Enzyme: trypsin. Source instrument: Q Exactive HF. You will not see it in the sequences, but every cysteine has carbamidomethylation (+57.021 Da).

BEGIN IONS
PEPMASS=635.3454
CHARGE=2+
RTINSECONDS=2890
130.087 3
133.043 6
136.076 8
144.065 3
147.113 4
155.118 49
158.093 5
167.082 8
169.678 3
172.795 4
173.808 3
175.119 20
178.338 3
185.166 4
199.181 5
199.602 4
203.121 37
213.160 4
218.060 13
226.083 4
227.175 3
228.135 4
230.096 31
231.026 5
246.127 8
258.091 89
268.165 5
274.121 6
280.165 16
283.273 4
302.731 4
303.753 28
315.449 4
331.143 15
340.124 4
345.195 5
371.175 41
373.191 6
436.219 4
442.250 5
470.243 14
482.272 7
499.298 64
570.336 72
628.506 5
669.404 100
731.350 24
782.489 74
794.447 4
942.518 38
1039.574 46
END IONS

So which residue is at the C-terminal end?
The residue is arginine (R).

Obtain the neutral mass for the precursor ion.
Neutral mass: 1268.676 Da; formula: (m/z − 1.00728) × 2.

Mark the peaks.
ion	m/z
Imm-C(cam)	133.04
y1-NH3	158.09
y1	175.12
internal LV-CO	185.17
a2	203.12
internal LV	213.16
internal VAG	228.14
internal PC-CO	230.10
internal CL-CO	246.13
internal PC	258.09
internal VAP	268.17
internal CL	274.12
internal PCL	371.18
internal CLV	373.19
internal PCLV	470.24
y5-NH3	482.27
y5	499.30
y6	570.34
y7	669.40
y8	782.49
y9	942.52
y10	1039.57

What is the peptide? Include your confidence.
VMPCLVAPVAGR
Confidence in the match: confident, 99%